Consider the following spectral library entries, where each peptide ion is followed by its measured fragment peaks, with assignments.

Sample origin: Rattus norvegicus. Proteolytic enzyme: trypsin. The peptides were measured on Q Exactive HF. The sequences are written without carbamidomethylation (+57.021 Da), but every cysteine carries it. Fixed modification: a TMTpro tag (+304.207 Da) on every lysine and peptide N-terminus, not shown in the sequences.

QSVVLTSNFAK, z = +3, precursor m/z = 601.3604
'110.071': 6
'120.081': 15 [F immonium]
'171.076': 3 [int. TS-H2O]
'185.165': 2 [int. VL-CO]
'187.144': 2 [int. LT-CO]
'189.087': 1 [int. TS]
'191.118': 1
'197.128': 2 [int. LT-H2O]
'202.082': 4 [int. SN]
'213.160': 2 [int. VL]
'215.139': 4 [int. LT]
'230.170': 4
'233.180': 3
'234.124': 3 [int. NF-CO]
'262.119': 2 [int. NF]
'266.150': 2
'285.119': 1 [int. TSN-H2O]
'303.130': 1 [int. TSN]
'304.129': 2
'305.214': 5 [cleaved tag]
'314.207': 1 [int. VLT]
'323.225': 3
'349.151': 2 [int. SNF]
'375.167': 1
'388.289': 3
'418.298': 1
'433.273': 9 [b1]
'450.198': 1 [int. TSNF]
'451.320': 41 [y1]
'502.295': 10 [b2-H2O]
'520.305': 22 [b2]
'522.357': 50 [y2]
'557.325': 2
'573.368': 2
'591.380': 14 [a3]
'618.371': 2
'619.373': 71 [b3]
'669.426': 18 [y3]
'679.410': 2
'690.448': 4 [a4]
'717.441': 2
'718.442': 100 [b4]
'766.442': 4 [y4-NH3]
'783.469': 9 [y4]
'803.531': 1 [a5]
'831.525': 28 [b5]
'853.475': 6 [y5-NH3]
'870.500': 7 [y5]
'914.563': 6 [b6-H2O]
'932.573': 9 [b6]
'936.510': 1
'954.521': 5 [y6-NH3]
'971.548': 4 [y6]
'983.583': 2
'1001.596': 5 [b7-H2O]
'1019.606': 1 [b7]
'1041.590': 4
'1045.602': 3
'1067.608': 1 [y7-NH3]
'1115.635': 1 [b8-H2O]
'1133.647': 3 [b8]
'1201.721': 13
'1265.751': 2 [y9-NH3]
'1280.717': 3 [b9]
Reliability: near certain

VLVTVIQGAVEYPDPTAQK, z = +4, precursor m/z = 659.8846
'120.081': 14
'136.076': 39 [Y immonium]
'143.118': 4 [int. AV-CO]
'171.113': 11 [int. AV]
'181.097': 6 [int. PT-H2O]
'183.113': 5 [int. VT-H2O]
'185.092': 6 [int. PD-CO]
'186.087': 7 [int. QG]
'199.108': 7 [int. PT]
'201.123': 4 [int. VT]
'213.087': 17 [int. PD]
'228.134': 6 [int. GAV]
'229.118': 8 [int. VE]
'242.150': 8 [int. IQ]
'252.135': 6
'257.124': 9 [int. QGA]
'265.118': 4
'299.171': 6 [int. IQG]
'305.214': 7 [cleaved tag]
'311.172': 6
'339.166': 7
'357.177': 8 [int. GAVE]
'376.150': 7 [int. YPD]
'388.287': 4
'393.176': 6
'404.283': 19 [b1]
'434.257': 5
'451.320': 54 [y1]
'468.208': 4
'517.367': 31 [b2]
'533.325': 12
'561.369': 8 [y2-H2O]
'562.351': 20 [y2-NH3]
'579.378': 43 [y2]
'595.299': 7
'616.435': 41 [b3]
'650.416': 39 [y3]
'673.455': 5
'680.394': 22
'699.472': 100 [b4-H2O]
'708.382': 5
'717.483': 81 [b4]
'751.424': 32
'761.447': 8
'788.556': 6 [a5]
'798.541': 64 [b5-H2O]
'809.430': 9
'816.551': 82 [b5]
'830.503': 9 [y5-H2O]
'848.516': 76 [y5]
'880.467': 8
'914.494': 11
'929.635': 41 [b6]
'963.543': 10 [y6]
'967.500': 17
'1042.584': 16 [y7-H2O]
'1046.541': 6
'1057.694': 7 [b7]
'1060.595': 45 [y7]
'1064.552': 35
'1114.715': 35 [b8]
'1185.752': 8 [b9]
'1205.647': 4 [y8-H2O]
'1223.658': 13 [y8]
Reliability: near certain

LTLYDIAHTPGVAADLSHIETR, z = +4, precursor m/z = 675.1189
'110.071': 99 [H immonium]
'136.076': 20 [Y immonium]
'155.081': 17 [int. PG]
'175.119': 9 [y1]
'195.088': 4
'201.123': 4 [int. LS]
'209.103': 10 [int. AH]
'225.098': 6 [int. SH]
'239.114': 15 [int. HT]
'254.150': 14 [int. PGV]
'256.129': 4 [int. TPG]
'258.108': 4 [int. AAD]
'276.167': 27 [y2]
'279.098': 7 [int. YD]
'310.151': 7 [int. AHT]
'325.187': 8 [int. PGVA]
'392.182': 4 [int. LYD]
'405.209': 16 [y3]
'418.298': 24 [b1]
'511.251': 13 [int. PGVAAD]
'518.293': 31 [y4]
'519.346': 18 [b2]
'632.430': 34 [b3]
'647.387': 8
'655.352': 53 [y5]
'742.384': 61 [y6]
'793.450': 9 [b12++]
'795.493': 14 [b4]
'819.963': 4 [b13-H2O++]
'855.468': 40 [y7]
'910.520': 100 [b5]
'970.495': 33 [y8]
'1023.604': 30 [b6]
'1041.532': 38 [y9]
'1090.554': 5
'1094.642': 65 [b7]
'1112.569': 51 [y10]
'1203.704': 8 [a8]
'1211.640': 9 [y11]
'1231.701': 24 [b8]
'1268.659': 22 [y12]
'1286.744': 6
'1288.719': 9
'1304.754': 9 [a9]
'1314.738': 6 [b9-H2O]
'1332.748': 43 [b9]
'1347.701': 5 [y13-H2O]
'1365.712': 79 [y13]
'1447.744': 4
'1466.759': 14 [y14]
'1468.813': 6 [b11-H2O]
'1486.824': 22 [b11]
'1539.885': 5
'1557.897': 5
'1567.884': 8 [b12-H2O]
'1585.805': 15 [y15-H2O]
'1656.934': 13 [b13]
'1727.970': 4 [b14]
'1824.983': 17 [b15-H2O]
'1842.992': 24 [b15]
'2007.088': 4
'2025.101': 7 [b17-H2O]
'2048.017': 5 [y19-H2O]
'2679.443': 8
Reliability: near certain

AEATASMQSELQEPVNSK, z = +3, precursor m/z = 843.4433
'169.133': 11 [int. PV-CO]
'197.128': 7 [int. PV]
'198.087': 5
'217.082': 5 [int. SE]
'230.170': 5
'233.180': 3
'241.082': 3
'242.150': 6 [int. LQ]
'258.109': 6 [int. QE]
'260.106': 5 [int. MQ]
'305.214': 5 [cleaved tag]
'311.171': 3 [int. PVN]
'323.225': 4
'327.130': 4
'347.138': 4 [int. SMQ]
'371.192': 4 [int. ELQ]
'376.251': 5 [b1]
'388.288': 3
'418.298': 5
'451.320': 16 [y1]
'505.294': 7 [b2]
'538.352': 19 [y2]
'549.339': 3
'576.331': 12 [b3]
'605.394': 10
'635.367': 5 [y3-NH3]
'652.395': 37 [y3]
'659.368': 7 [b4-H2O]
'677.379': 21 [b4]
'730.405': 14 [b5-H2O]
'748.416': 37 [b5]
'751.463': 9 [y4]
'762.432': 3
'799.427': 3
'807.453': 3 [a6]
'817.437': 43 [b6-H2O]
'831.489': 9 [y5-NH3]
'835.448': 58 [b6]
'848.515': 100 [y5]
'938.493': 4 [a7]
'948.478': 24 [b7-H2O]
'959.546': 9 [y6-H2O]
'966.488': 25 [b7]
'977.558': 15 [y6]
'983.515': 4
'1066.552': 3 [a8]
'1076.535': 3 [b8-H2O]
'1081.565': 4
'1087.606': 4 [y7-H2O]
'1088.592': 6 [y7-NH3]
'1094.547': 22 [b8]
'1105.618': 7 [y7]
'1163.567': 16 [b9-H2O]
'1181.578': 16 [b9]
'1218.702': 3 [y8]
'1282.625': 3 [a10]
'1292.609': 10 [b10-H2O]
'1310.621': 17 [b10]
'1423.706': 8 [b11]
'1525.816': 7
'1528.828': 8
'1551.766': 3 [b12]
'1680.805': 7 [b13]
'1685.949': 24
Reliability: near certain

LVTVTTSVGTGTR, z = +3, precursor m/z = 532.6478
'110.071': 7
'120.081': 4
'158.092': 5 [y1-NH3]
'159.076': 3 [int. GT]
'159.113': 7
'171.076': 5
'173.128': 7 [int. VT-CO]
'175.108': 4
'175.119': 12 [y1]
'183.113': 4 [int. VT-H2O]
'185.092': 9
'201.123': 5 [int. VT]
'230.170': 5
'233.180': 3
'254.114': 6
'272.124': 4
'284.161': 5
'305.215': 15 [cleaved tag]
'316.162': 6 [y3-NH3]
'322.241': 3
'323.225': 4
'333.188': 7 [y3]
'348.257': 5
'376.288': 9
'388.288': 5
'390.304': 9 [a1]
'404.283': 10
'418.299': 46 [b1]
'434.236': 10 [y4]
'451.320': 9
'456.220': 3
'461.304': 3
'473.247': 5 [y5-H2O]
'474.230': 6 [y5-NH3]
'475.320': 19
'491.257': 80 [y5]
'504.347': 8
'517.367': 55 [b2]
'574.388': 8
'590.326': 37 [y6]
'600.404': 67 [b3-H2O]
'617.411': 5
'618.415': 100 [b3]
'659.347': 5 [y7-H2O]
'671.478': 4
'677.358': 56 [y7]
'689.488': 6 [a4]
'699.473': 23 [b4-H2O]
'717.483': 42 [b4]
'734.379': 4
'760.393': 5 [y8-H2O]
'778.405': 44 [y8]
'800.520': 17 [b5-H2O]
'817.417': 3
'818.531': 19 [b5]
'835.426': 5
'843.432': 20
'861.442': 5 [y9-H2O]
'879.453': 40 [y9]
'883.557': 7
'901.567': 7 [b6-H2O]
'970.589': 6
'978.522': 5 [y10]
'988.600': 9 [b7-H2O]
Reliability: near certain